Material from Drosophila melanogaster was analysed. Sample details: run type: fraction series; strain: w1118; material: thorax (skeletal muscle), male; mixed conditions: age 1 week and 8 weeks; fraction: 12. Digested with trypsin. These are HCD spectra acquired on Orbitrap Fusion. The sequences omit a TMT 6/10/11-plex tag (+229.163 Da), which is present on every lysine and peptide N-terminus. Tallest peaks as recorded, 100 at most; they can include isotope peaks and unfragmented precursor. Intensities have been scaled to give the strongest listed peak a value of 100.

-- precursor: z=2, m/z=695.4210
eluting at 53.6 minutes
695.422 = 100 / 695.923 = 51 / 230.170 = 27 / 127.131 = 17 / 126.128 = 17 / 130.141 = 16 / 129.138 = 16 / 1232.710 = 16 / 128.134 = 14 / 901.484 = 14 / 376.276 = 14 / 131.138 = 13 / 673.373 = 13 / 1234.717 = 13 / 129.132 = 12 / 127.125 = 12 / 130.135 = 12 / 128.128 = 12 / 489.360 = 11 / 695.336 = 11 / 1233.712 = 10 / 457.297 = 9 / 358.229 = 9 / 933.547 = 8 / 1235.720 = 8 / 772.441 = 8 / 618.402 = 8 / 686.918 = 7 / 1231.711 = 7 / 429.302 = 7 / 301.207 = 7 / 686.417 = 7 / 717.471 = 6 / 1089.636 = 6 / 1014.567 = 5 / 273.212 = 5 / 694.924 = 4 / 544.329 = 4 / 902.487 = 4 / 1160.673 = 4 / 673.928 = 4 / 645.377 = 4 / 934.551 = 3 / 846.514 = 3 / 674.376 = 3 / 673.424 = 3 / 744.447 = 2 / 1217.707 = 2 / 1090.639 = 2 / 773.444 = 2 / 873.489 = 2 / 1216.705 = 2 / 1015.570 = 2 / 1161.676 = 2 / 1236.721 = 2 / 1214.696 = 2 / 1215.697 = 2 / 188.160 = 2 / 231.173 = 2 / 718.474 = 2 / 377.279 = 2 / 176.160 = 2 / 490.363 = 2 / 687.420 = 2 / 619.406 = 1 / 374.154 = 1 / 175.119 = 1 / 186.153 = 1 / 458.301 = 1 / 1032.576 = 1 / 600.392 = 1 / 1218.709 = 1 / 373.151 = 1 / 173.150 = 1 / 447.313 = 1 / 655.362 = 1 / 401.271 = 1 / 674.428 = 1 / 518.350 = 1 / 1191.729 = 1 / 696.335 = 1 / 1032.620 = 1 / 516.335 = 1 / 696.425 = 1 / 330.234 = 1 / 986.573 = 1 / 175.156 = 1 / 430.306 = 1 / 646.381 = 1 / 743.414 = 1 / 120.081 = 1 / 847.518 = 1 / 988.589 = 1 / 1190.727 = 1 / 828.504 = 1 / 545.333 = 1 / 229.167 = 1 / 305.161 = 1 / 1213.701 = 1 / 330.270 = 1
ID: AGVSEVELK
Probability: 0.99
Backbone bonds with an ion: 8 of 8
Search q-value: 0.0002
Stretches of unproven order: none
Matched peaks: tag reporter = 126.128; tag reporter = 127.125; tag reporter = 127.131; tag reporter = 128.128; tag reporter = 128.134; tag reporter = 129.132; tag reporter = 129.138; tag reporter = 130.135; tag reporter = 130.141; tag reporter = 131.138; cleaved tag = 230.170; cleaved tag isotope = 231.173; a1 = 273.212; b1 = 301.207; a2 = 330.234; b2 = 358.229; y1 = 376.276; y1 isotope = 377.279; a3 = 429.302; a3 isotope = 430.306; b3 = 457.297; b3 isotope = 458.301; y2 = 489.360; y2 isotope = 490.363; a4 = 516.335; b4 = 544.329; b4 isotope = 545.333; y3-H2O = 600.392; y3 = 618.402; y3 isotope = 619.406; a5 = 645.377; a5 isotope = 646.381; b5-H2O = 655.362; b5 = 673.373; b5 isotope = 674.376; precursor-H2O++ = 686.417; precursor-H2O++ isotope = 686.918; precursor-H2O++ 2nd isotope = 687.420; precursor++ = 695.422; precursor++ isotope = 695.923; precursor++ 2nd isotope = 696.425; y4 = 717.471; y4 isotope = 718.474; a6 = 744.447; b6 = 772.441; b6 isotope = 773.444; y5-H2O = 828.504; y5 = 846.514; y5 isotope = 847.518; a7 = 873.489; b7 = 901.484; b7 isotope = 902.487; y6 = 933.547; y6 isotope = 934.551; a8 = 986.573; b8 = 1014.567; b8 isotope = 1015.570; y7 = 1032.620; y8 = 1089.636; y8 isotope = 1090.639